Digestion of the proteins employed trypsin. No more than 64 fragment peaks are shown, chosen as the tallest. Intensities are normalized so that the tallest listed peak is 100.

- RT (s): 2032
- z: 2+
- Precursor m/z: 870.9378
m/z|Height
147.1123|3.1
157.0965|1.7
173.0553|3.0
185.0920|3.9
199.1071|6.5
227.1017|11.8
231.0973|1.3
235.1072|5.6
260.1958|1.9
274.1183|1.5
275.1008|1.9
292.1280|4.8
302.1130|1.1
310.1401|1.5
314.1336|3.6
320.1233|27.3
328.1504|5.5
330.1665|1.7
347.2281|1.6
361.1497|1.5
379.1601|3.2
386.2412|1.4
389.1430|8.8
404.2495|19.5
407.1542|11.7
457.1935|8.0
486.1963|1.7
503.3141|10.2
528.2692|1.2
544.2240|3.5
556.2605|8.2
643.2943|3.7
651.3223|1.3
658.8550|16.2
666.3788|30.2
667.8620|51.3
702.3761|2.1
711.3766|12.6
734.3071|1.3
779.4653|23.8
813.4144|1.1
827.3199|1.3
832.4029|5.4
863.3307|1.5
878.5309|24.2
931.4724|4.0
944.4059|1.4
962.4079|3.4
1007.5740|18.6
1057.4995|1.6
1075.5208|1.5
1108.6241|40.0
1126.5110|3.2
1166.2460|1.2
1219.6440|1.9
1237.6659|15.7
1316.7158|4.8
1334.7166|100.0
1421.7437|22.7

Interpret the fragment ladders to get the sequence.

A neutral mass of 1739.861 Da follows from the precursor at m/z 870.9378 with charge 2+.

From a start of water plus a proton (19.018), the y ions read from the C-terminal end:
y1 147.1123: +128.0945 = K
y2 260.1958: +113.0835 = L/I
y3 347.2281: +87.0323 = S
y4 404.2495: +57.0214 = G
y5 503.3141: +99.0646 = V
y6 666.3788: +163.0647 = Y
y7 779.4653: +113.0865 = L/I
y8 878.5309: +99.0656 = V
y9 1007.5740: +129.0431 = E
y10 1108.6241: +101.0501 = T
y11 1237.6659: +129.0418 = E
y12 1334.7166: +97.0507 = P
y13 1421.7437: +87.0271 = S
The whole peptide (MH+) lies 319.12 above the last y ion, matching a gap of unknown composition

Series: b; read from: N-terminus; start: a proton (1.007):
b2 173.0553: +172.0480 = a gap consistent with D + G
b3 320.1233: +147.0680 = F
b4 407.1542: +87.0309 = S
b(n) 962.4079: +555.2537 = a gap of unknown composition

Combined: {172.0480}FSPETEVLYVGSLK. These steps give only the mass of each gap. Each L may be isoleucine.

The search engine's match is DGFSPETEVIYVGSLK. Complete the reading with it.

- DG: calculated 172.048, observed 172.0480
Total: 1739.862 Da calculated, 1739.861 Da from the precursor.

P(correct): 99%
Peak annotations:
y12 1334.72
y12(2+) 667.86
y10 1108.62
y6 666.38
b3 320.12
y8 878.53
y7 779.47
y13 1421.74
y4 404.25
y9 1007.57
y12-18(2+) 658.86
y11 1237.67
y13(2+) 711.38
int. PE 227.10
b4 407.15
y5 503.31
b4-18 389.14
int. PETEV 556.26
int. PETE 457.19
int. PE-28 199.11
int. FS 235.11
int. PET 328.15
y12-18 1316.72
a3 292.13
int. SP 185.09
int. SPE 314.13
b9 962.41
a4 379.16
y1 147.11
b2 173.06
y13-18(2+) 702.38
y11-18 1219.64
y2 260.20
int. VG 157.10
int. TEV 330.17
b5-18 486.20
y3 347.23
int. PET-18 310.14
y4-18 386.24
int. ET 231.10
y15(2+) 813.41
b3-18 302.11